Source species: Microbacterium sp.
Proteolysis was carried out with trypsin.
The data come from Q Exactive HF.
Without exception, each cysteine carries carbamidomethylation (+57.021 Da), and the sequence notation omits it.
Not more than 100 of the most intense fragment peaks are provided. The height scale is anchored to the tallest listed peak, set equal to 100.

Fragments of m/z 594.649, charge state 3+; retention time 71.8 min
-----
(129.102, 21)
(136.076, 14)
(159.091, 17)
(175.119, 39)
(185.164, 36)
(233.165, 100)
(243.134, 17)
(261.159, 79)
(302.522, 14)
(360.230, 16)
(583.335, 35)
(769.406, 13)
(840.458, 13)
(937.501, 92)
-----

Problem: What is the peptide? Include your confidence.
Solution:
1) IFVIEDQPAWSAHLR | confident

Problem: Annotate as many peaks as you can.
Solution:
233.165: a2
937.501: y8
261.159: b2
175.119: y1
583.335: y5
243.134: internal IE
159.091: immonium W
360.230: b3
769.406: y6
840.458: y7

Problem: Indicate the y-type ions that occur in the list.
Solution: y1, y5, y6, y7 and y8.